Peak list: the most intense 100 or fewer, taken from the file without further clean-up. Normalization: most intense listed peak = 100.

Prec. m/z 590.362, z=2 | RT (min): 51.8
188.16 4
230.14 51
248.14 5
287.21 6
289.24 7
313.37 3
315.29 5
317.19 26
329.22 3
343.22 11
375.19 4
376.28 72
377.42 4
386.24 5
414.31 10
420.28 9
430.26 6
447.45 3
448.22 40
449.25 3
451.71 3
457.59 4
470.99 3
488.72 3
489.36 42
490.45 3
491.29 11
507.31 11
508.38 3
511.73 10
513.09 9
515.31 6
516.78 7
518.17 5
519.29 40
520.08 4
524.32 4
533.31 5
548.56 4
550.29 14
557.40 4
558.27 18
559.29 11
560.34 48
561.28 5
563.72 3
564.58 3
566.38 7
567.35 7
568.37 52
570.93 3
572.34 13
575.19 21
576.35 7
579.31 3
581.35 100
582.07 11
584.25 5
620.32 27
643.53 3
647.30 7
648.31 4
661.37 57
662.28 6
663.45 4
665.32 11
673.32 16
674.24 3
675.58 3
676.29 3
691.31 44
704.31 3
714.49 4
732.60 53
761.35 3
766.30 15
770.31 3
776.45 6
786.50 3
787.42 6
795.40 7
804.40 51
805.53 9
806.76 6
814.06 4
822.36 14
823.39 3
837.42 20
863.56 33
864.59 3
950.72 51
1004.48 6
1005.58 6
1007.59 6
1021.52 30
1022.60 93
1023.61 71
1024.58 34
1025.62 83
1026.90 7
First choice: (tmt)-SMATAIK(tmt)
Assignment confidence: near certain
PTMs: a TMT 6/10/11-plex tag on the N-terminus and a TMT 6/10/11-plex tag on K7
Explained intensity: 46%
Backbone bonds with an ion: 6 of 6
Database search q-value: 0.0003
From protein: Prominin-1 (PROM1, O43490)
Residues: 258-264
Protein's organism: Homo sapiens
Peak assignments:
289.24	a1
317.19	b1
376.28	y1
377.42	y1 isotope
420.28	a2
430.26	b2-H2O
448.22	b2
449.25	b2 isotope
489.36	y2
490.45	y2 isotope
491.29	a3
519.29	b3
560.34	y3
561.28	y3 isotope
581.35	precursor-H2O++
620.32	b4
643.53	y4-H2O
661.37	y4
662.28	y4 isotope
673.32	b5-H2O
674.24	b5-H2O isotope
691.31	b5
714.49	y5-H2O
732.60	y5
776.45	a6
786.50	b6-H2O
804.40	b6
805.53	b6 isotope
863.56	y6
864.59	y6 isotope

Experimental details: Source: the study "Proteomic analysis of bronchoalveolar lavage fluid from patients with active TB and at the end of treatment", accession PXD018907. The analysed material came from Homo sapiens. Conditions of this sample: material: bronchoalveolar lavage fluid supernatant; mixed groups: active TB pretreatment and end of treatment in one TMT set; extract: albumin and IgG depleted, C18 StageTip fractionated peptides; fraction: fraction 7. Cleaved with trypsin. Tandem mass spectra were obtained on Orbitrap Fusion Lumos by means of CID fragmentation. Low-resolution MS/MS; allow 0.5 m/z on fragment masses.